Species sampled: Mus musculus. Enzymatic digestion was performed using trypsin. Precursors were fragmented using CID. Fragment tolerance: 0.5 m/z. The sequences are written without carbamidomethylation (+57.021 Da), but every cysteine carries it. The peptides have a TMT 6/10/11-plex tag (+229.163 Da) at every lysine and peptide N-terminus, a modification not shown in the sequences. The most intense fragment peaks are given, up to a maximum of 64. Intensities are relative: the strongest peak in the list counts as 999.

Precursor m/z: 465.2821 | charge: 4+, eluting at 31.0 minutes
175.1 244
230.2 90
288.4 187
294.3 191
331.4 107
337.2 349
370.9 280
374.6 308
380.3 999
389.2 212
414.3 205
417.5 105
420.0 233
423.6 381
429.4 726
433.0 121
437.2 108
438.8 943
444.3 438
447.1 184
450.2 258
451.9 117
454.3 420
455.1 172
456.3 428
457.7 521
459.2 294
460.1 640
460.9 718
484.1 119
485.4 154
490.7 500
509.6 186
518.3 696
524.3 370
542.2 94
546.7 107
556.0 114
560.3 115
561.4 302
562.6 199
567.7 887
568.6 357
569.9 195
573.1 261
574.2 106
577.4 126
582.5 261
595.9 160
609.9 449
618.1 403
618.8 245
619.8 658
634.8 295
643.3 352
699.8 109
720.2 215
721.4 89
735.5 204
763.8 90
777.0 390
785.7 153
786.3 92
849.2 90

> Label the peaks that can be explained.
175.1: y1
288.4: y2
389.2: y3
429.4: b6³⁺
460.1: y4
460.9: prec-H2O⁴⁺
643.3: b6²⁺
699.8: b7²⁺
735.5: b8²⁺
786.3: b9²⁺

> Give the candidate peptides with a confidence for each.
RKHEEFIATIR, 99%

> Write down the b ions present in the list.
b6, b7, b8 and b9.